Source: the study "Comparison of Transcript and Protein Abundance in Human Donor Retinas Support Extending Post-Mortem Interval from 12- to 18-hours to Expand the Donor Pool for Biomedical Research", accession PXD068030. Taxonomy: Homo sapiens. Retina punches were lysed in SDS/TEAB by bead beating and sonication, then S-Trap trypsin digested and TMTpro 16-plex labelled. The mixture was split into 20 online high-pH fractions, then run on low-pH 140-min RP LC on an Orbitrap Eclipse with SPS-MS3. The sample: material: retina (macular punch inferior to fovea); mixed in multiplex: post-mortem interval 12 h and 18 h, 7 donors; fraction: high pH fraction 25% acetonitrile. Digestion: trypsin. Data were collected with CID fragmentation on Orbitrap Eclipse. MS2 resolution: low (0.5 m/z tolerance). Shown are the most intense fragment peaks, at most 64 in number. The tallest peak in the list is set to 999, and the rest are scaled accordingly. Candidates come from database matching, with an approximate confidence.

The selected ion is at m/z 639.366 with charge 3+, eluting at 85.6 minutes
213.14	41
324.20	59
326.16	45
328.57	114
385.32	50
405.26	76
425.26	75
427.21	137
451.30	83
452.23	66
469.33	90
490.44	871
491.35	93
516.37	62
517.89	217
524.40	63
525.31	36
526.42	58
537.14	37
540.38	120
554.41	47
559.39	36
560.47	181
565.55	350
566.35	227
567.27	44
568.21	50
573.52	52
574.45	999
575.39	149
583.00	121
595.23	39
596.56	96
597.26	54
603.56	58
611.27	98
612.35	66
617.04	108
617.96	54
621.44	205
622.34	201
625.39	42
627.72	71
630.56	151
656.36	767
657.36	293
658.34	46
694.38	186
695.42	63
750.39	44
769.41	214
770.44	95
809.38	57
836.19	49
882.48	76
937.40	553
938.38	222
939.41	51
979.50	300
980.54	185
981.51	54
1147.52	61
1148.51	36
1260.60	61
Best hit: [TMTpro]-FLEDQPIIPELAAR
Confidence: confident
Mods: a TMTpro tag on the N-terminus
Theoretical neutral mass: 1915.0740 Da
Organism: Homo sapiens
Observed mass: 1915.076 Da
Order not shown by the fragments: F1-E3, E10-R14
What each peak is: 559.39: y5 | 656.36: y6 | 328.57: y6(2+) | 769.41: y7 | 385.32: y7(2+) | 882.48: y8 | 979.50: y9 | 490.44: y9(2+) | 554.41: y10(2+) | 694.38: b3 | 809.38: b4 | 937.40: b5 | 469.33: b5(2+) | 517.89: b6(2+) | 1147.52: b7 | 574.45: b7(2+) | 1260.60: b8 | 565.55: b7-18(2+) | 657.36: y6 13C | 695.42: b3 13C | 770.44: y7 13C | 938.38: b5 13C | 980.54: y9 13C | 1148.51: b7 13C